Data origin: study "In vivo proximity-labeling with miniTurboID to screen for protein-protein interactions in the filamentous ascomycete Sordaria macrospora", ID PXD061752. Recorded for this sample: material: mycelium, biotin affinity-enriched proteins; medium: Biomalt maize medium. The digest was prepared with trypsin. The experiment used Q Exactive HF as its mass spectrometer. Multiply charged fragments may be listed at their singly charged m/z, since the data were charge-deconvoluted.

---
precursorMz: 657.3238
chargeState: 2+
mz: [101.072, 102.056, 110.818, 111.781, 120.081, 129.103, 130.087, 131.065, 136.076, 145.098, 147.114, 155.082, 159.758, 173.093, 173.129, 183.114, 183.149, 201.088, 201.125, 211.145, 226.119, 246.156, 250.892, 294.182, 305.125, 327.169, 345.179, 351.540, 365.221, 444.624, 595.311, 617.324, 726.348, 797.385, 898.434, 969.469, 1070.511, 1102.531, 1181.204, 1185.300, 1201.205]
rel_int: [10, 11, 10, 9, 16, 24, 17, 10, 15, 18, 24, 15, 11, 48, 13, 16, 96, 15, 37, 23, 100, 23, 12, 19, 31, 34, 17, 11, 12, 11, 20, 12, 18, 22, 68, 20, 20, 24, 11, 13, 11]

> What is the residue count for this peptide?
Peptide length = 13 residues.

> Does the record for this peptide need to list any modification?
None to report.

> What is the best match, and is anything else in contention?
GSVTATAMTEAFK - very high

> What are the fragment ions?
102.056,Imm-E
120.081,Imm-F
129.103,y1-H2O
130.087,y1-NH3
145.098,int. TA-CO
147.114,y1
155.082,int. TA-H2O
173.093,int. TA
173.129,int. VT-CO
183.114,int. VT-H2O
201.088,int. EA
201.125,int. VT
226.119,b3-H2O
294.182,y2
327.169,b4-H2O
345.179,b4
365.221,y3
595.311,y5
726.348,y6
797.385,y7
898.434,y8
969.469,y9
1070.511,y10

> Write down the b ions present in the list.
b4.

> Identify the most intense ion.
m/z 226.119, ion b3-H2O, the first 3 residues (GSV), charge 1+ after loss of water.